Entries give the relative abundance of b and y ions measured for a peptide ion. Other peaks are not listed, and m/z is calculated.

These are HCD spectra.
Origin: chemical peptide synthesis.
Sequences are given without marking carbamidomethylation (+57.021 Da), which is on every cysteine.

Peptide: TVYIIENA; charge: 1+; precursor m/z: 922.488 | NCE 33
m=201.123 h=36 [b2]
m=204.098 h=9 [y2]
m=333.140 h=3 [y3]
m=364.187 h=100 [b3]
m=446.225 h=3 [y4]
m=477.271 h=28 [b4]
m=590.355 h=4 [b5]
m=719.397 h=1 [b6]

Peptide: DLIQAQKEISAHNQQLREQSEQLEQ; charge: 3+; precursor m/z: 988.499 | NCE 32
m=147.076 h=100 [y1]
m=229.118 h=87 [b2]
m=276.119 h=24 [y2]
m=342.202 h=41 [b3]
m=389.203 h=11 [y3]
m=470.261 h=13 [b4]
m=517.262 h=7 [y4]
m=541.298 h=17 [b5]
m=667.857 h=9 [b12(2+)]
m=669.357 h=7 [b6]
m=724.878 h=13 [b13(2+)]
m=788.908 h=8 [b14(2+)]
m=852.937 h=6 [b15(2+)]
m=883.924 h=5 [y14(2+)]
m=909.479 h=4 [b16(2+)]
m=919.443 h=2 [y15(2+)]
m=926.494 h=11 [b8]
m=962.959 h=2 [y16(2+)]
m=987.529 h=4 [b17(2+)]
m=1019.501 h=3 [y17(2+)]
m=1039.578 h=11 [b9]
m=1052.051 h=7 [b18(2+)]
m=1084.022 h=4 [y18(2+)]
m=1116.080 h=9 [b19(2+)]
m=1126.610 h=2 [b10]
m=1146.539 h=6 [y9]
m=1148.070 h=8 [y19(2+)]
m=1159.596 h=5 [b20(2+)]
m=1197.647 h=5 [b11]
m=1212.099 h=5 [y20(2+)]
m=1224.117 h=20 [b21(2+)]
m=1247.618 h=13 [y21(2+)]
m=1259.623 h=4 [y10]
m=1288.147 h=27 [b22(2+)]
m=1311.647 h=5 [y22(2+)]
m=1334.706 h=2 [b12]
m=1344.689 h=10 [b23(2+)]
m=1368.189 h=2 [y23(2+)]
m=1409.210 h=8 [b24(2+)]

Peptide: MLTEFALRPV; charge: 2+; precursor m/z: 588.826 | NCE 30
m=118.086 h=4 [y1]
m=215.139 h=39 [y2]
m=245.132 h=43 [b2]
m=346.180 h=15 [b3]
m=351.719 h=4 [y6(2+)]
m=371.240 h=16 [y3]
m=466.764 h=2 [y8(2+)]
m=475.222 h=5 [b4]
m=481.760 h=2 [b8(2+)]
m=484.324 h=24 [y4]
m=555.361 h=40 [y5]
m=702.430 h=75 [y6]
m=831.472 h=42 [y7]
m=932.520 h=100 [y8]
m=962.513 h=19 [b8]
m=1045.604 h=11 [y9]

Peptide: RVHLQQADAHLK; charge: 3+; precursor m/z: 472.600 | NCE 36
m=147.113 h=21 [y1]
m=197.121 h=15 [b3(2+)]
m=253.664 h=6 [b4(2+)]
m=256.177 h=12 [b2]
m=260.197 h=15 [y2]
m=317.693 h=25 [b5(2+)]
m=381.722 h=14 [b6(2+)]
m=393.236 h=100 [b3]
m=397.256 h=12 [y3]
m=417.241 h=4 [b7(2+)]
m=468.293 h=18 [y4]
m=474.754 h=35 [b8(2+)]
m=506.320 h=42 [b4]
m=510.273 h=6 [b9(2+)]
m=583.320 h=9 [y5]
m=634.378 h=26 [b5]
m=654.357 h=14 [y6]
m=762.437 h=1 [b6]
m=782.416 h=9 [y7]
m=910.474 h=2 [y8]
m=948.501 h=29 [b8]
m=1019.538 h=18 [b9]

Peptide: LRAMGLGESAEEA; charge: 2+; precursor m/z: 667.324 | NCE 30
m=219.098 h=18 [y2]
m=348.140 h=7 [y3]
m=414.723 h=8 [b8(2+)]
m=458.239 h=10 [b9(2+)]
m=472.270 h=17 [b4]
m=493.758 h=10 [b10(2+)]
m=529.292 h=9 [b5]
m=558.279 h=16 [b11(2+)]
m=622.801 h=14 [b12(2+)]
m=642.376 h=35 [b6]
m=699.397 h=12 [b7]
m=828.440 h=58 [b8]
m=915.472 h=40 [b9]
m=986.509 h=59 [b10]
m=1115.551 h=100 [b11]

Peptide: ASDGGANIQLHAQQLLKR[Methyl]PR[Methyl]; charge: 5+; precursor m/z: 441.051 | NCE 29
m=159.076 h=24 [b2]
m=189.135 h=6 [y1]
m=286.187 h=4 [y2]
m=388.146 h=11 [b5]
m=405.787 h=4 [y6(2+)]
m=425.598 h=59 [y10(3+)]
m=459.183 h=4 [b6]
m=463.293 h=44 [y11(3+)]
m=469.817 h=4 [y7(2+)]
m=505.979 h=27 [y12(3+)]
m=533.846 h=24 [y8(2+)]
m=543.674 h=41 [y13(3+)]
m=569.364 h=85 [y9(2+)]
m=573.226 h=6 [b7]
m=581.688 h=32 [y14(3+)]
m=605.367 h=6 [y15(3+)]
m=624.374 h=7 [y16(3+)]
m=637.894 h=100 [y10(2+)]
m=643.382 h=16 [y17(3+)]
m=694.436 h=50 [y11(2+)]
m=758.465 h=27 [y12(2+)]